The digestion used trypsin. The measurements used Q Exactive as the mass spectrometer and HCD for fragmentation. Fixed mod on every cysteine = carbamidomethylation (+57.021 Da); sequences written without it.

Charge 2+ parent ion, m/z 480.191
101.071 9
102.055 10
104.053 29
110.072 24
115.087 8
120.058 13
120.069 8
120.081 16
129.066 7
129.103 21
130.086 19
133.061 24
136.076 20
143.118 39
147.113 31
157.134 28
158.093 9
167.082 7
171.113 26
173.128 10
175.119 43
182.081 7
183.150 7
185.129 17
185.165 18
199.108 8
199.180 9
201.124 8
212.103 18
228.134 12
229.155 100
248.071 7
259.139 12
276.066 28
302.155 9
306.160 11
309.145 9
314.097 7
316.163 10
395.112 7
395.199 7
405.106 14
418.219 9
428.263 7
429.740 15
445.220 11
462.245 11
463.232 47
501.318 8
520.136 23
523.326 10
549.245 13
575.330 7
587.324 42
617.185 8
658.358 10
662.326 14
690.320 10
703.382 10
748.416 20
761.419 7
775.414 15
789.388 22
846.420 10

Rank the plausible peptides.
DCEDPNPL - 98%

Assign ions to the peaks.
m/z 102.055: imm. E
m/z 229.155: y2
m/z 248.071: a2
m/z 276.066: b2
m/z 405.106: b3
m/z 520.136: b4
m/z 617.185: b5

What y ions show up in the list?
y2.

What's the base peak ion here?
The peak at m/z 229.155 is the ion y2, which here means the last 2 residues (PL), charge 1+.

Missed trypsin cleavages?
None were missed.

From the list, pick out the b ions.
b2, b3, b4 and b5.